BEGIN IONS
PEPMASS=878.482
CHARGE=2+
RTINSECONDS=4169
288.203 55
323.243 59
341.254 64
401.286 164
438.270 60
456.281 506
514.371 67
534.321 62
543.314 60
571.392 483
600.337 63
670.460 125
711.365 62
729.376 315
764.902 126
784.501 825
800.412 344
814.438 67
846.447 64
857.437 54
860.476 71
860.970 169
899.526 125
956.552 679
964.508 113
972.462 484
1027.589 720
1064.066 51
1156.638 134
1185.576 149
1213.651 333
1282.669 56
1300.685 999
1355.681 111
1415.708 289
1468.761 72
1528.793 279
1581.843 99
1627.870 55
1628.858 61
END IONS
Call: KVLDSGQ(deam)AGDNVGLLLR, 0.99
PTMs: deamidation on Q7
Elemental formula: C75H130N22O26
Theoretical neutral mass: 1754.9527 Da
Share of listed intensity explained: 93%
Cleavages seen: 16 of 16
Neutral mass: 1754.949 Da
Order taken from the database: none
What each peak is:
ion	m/z
y2	288.203
y3	401.286
y4	514.371
y5	571.392
y6	670.460
y7	784.501
y8	899.526
y9	956.552
y10	1027.589
y11	1156.638
y12	1213.651
y13	1300.685
y14	1415.708
y15	1528.793
y15(2+)	764.902
y16	1627.870
y16(2+)	814.438
b3	341.254
b4	456.281
b5	543.314
b6	600.337
b7	729.376
b8	800.412
b9	857.437
b10	972.462
b12	1185.576
b14	1355.681
b15	1468.761
b16	1581.843
y13-H2O	1282.669
b3-H2O	323.243
b4-H2O	438.270
b7-H2O	711.365

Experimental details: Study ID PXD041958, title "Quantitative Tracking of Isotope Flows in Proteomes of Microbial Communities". The study develops a proteomic stable isotope probing method that identifies and quantifies 15N incorporation into thousands of proteins from microbial community samples. It was validated with acid mine drainage biofilm standards of known 15N enrichment and then used to follow 15N flow from established into regrowing biofilms over time. These runs are repeat injections of one dynamic SIP sample at the first time point. Conditions of this sample: organism: acid mine drainage microbial community; material: biofilm; time: time point 0; setting: laboratory bioreactor, 40 °C, aerobic. Digestion enzyme: trypsin. Fragment spectra were generated by CID and measured on LTQ Orbitrap Velos.